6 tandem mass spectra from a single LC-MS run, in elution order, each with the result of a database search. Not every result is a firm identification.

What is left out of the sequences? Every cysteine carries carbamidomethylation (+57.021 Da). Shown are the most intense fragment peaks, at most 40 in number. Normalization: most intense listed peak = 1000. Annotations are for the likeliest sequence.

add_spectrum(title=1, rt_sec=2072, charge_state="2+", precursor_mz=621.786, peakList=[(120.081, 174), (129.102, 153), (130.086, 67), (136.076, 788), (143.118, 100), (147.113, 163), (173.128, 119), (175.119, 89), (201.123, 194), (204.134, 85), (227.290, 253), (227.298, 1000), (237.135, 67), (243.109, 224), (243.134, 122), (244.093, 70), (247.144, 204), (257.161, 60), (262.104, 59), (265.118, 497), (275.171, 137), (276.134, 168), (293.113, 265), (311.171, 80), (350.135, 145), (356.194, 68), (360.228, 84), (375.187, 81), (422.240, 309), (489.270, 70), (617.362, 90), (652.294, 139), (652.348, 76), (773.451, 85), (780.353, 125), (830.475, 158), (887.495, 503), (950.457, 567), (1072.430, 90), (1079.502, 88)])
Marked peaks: 147.113 = y1; 204.134 = y2; 652.294 = y5; 780.353 = y6; 950.457 = y8; 1079.502 = y9; 293.113 = b2; 350.135 = b3; 129.102 = y1-H2O; 130.086 = y1-NH3; 265.118 = a2; 136.076 = immonium Y
Ranked matches: {"YEGLQEW(kyn)EGK": 0.85}
Modifications: oxidation to kynurenine on W7 | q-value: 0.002

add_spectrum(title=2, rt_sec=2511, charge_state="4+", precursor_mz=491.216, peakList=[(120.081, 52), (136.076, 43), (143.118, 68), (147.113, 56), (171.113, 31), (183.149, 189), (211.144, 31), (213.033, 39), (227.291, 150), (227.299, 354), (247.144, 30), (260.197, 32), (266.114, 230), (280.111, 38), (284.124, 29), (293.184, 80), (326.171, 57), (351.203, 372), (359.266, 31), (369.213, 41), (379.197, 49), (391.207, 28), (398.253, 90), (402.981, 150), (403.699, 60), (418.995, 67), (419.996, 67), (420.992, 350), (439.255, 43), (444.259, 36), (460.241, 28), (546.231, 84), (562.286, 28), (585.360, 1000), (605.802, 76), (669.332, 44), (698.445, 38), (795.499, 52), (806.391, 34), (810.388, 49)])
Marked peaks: 669.332 = y5; 806.391 = y6; 403.699 = y6++; 460.241 = y7++; 562.286 = y9++; 605.802 = y10++; 280.111 = a2; 120.081 = immonium F
Ranked matches: {"CFDEEASGFIHEDHLR": 0.90}
Modifications: only the fixed ones | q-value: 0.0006

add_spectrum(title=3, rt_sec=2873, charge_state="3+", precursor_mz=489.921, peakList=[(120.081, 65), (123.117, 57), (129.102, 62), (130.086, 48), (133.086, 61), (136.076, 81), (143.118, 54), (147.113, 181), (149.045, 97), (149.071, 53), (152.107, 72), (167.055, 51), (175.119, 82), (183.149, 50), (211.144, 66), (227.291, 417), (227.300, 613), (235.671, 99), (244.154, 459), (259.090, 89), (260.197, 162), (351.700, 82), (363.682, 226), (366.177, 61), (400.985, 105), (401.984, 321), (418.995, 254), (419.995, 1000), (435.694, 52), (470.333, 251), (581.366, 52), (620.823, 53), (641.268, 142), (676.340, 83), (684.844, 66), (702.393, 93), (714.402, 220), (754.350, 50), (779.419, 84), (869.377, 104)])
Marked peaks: 147.113 = y1; 260.197 = y2; 470.333 = y4; 235.671 = y4++; 714.402 = y6; 684.844 = y11++; 366.177 = b3; 641.268 = b5; 754.350 = b6; 869.377 = b7; 129.102 = y1-H2O; 130.086 = y1-NH3; 581.366 = y5-H2O
Ranked matches: {"VEHW(diox)GLDEPLLK": 0.85}
Modifications: dioxidation on W4 | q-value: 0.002

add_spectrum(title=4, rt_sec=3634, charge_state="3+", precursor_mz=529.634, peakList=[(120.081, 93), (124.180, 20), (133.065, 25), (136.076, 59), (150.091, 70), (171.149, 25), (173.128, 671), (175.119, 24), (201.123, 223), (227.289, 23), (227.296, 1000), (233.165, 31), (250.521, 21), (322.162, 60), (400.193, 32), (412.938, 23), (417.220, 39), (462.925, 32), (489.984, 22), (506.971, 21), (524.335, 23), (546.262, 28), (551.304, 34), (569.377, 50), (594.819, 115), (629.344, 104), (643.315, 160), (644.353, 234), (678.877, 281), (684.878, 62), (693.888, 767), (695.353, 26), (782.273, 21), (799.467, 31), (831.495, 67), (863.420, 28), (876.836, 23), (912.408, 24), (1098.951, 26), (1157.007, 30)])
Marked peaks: -
Ranked matches: no peptide assigned

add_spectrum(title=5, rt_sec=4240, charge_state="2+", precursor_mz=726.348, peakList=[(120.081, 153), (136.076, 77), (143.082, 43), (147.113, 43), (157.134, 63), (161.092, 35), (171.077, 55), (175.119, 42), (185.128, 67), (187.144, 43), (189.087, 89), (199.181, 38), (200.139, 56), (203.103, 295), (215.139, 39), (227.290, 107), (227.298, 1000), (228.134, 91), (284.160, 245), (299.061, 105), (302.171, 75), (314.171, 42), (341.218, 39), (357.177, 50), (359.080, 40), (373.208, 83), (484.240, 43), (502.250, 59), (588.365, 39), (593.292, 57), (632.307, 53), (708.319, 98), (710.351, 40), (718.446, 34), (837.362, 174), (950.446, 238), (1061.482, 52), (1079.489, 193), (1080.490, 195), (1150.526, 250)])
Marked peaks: 147.113 = y1; 593.292 = y4; 708.319 = y5; 837.362 = y6; 950.446 = y7; 1079.489 = y8; 1150.526 = y9; 632.307 = y10++; 189.087 = b2; 302.171 = b3; 373.208 = b4; 502.250 = b5; 1061.482 = y8-H2O; 171.077 = b2-H2O; 284.160 = b3-H2O; 484.240 = b5-H2O; 161.092 = a2; 157.134 = internal LA-CO; 185.128 = internal LA; 187.144 = internal TL-CO; 215.139 = internal TL; 314.171 = internal LAE; 1080.490 = y8 isotope
Ranked matches: {"STLAEIEDW(diox)LDK": 0.85}
Modifications: dioxidation on W9 | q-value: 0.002

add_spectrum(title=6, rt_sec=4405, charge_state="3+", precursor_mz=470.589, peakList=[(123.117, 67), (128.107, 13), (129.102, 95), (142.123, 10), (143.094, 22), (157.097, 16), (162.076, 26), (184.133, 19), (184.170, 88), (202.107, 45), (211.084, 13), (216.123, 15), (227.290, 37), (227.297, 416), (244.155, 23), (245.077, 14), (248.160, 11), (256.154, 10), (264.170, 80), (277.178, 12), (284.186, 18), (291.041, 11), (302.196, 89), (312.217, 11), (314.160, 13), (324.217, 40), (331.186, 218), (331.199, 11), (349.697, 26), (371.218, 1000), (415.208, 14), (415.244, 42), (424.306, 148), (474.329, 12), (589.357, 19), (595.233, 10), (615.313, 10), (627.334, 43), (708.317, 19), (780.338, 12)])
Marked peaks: 248.160 = y2; 474.329 = y4; 589.357 = y5; 627.334 = y11++; 157.097 = b2; 595.233 = b6; 708.317 = b7; 129.102 = a2
Ranked matches: {"GVDEATIIDILTK with a sodium ion in place of a proton (+21.982 Da); the site is not settled": 0.40}

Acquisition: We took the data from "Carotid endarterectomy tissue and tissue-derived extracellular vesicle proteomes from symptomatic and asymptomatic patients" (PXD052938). Sample: Homo sapiens. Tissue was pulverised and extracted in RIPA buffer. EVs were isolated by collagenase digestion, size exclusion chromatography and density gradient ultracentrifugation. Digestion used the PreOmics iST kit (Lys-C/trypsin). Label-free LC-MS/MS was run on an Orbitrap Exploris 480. The proteins had been digested by trypsin. How were the spectra acquired? On Orbitrap Exploris 480, using HCD.